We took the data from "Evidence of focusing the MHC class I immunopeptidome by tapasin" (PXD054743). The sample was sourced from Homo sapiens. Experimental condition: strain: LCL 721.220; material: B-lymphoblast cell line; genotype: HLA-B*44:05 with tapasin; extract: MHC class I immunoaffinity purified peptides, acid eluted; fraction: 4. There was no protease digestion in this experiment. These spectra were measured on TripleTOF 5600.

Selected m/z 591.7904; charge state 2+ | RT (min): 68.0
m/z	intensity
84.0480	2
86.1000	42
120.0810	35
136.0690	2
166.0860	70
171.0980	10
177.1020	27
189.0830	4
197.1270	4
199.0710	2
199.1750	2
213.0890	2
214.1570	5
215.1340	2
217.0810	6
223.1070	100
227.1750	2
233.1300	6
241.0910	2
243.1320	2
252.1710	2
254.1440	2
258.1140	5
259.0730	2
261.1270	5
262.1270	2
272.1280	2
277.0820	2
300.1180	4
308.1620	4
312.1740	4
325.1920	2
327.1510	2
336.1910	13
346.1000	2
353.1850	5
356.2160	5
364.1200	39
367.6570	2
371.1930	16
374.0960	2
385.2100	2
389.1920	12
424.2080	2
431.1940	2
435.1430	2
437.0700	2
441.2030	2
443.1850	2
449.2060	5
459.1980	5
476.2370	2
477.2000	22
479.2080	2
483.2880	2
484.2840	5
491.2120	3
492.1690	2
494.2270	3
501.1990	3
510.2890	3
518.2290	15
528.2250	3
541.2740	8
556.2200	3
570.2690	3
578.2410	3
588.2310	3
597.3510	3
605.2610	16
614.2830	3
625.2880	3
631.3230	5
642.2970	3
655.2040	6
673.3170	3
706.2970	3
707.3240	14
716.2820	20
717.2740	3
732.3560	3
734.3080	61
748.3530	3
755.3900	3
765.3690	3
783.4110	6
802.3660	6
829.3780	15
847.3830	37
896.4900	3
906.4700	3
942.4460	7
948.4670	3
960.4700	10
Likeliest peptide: SEM[Oxidation]LQELLGF 0.99
Chemical formula: C52H83N11O18S; Precursor mass error: +2.0 ppm; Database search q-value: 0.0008; Organism: Homo sapiens; Observed mass: 1181.566 Da; Residues the ladder does not order: S1-E2
Ions assigned: immonium F at 120.0810, y1 at 166.0860, b2-H2O at 199.0710, b2 at 217.0810, y2 at 223.1070, int(LL) at 227.1750, int(M[Oxidation]L-CO) at 233.1300, int(EL) at 243.1320, int(M[Oxidation]L) at 261.1270, b3-CH4SO at 300.1180, y3 at 336.1910, int(ELL) at 356.2160, b3 at 364.1200, int(LQE) at 371.1930, a4 at 449.2060, b4 at 477.2000, int(EM[Oxidation]LQ) at 518.2290, b5-NH3 at 588.2310, b5 at 605.2610, b6-H2O at 716.2820, b6-NH3 at 717.2740, b6 at 734.3080, b7-H2O at 829.3780, b7 at 847.3830, b8 at 960.4700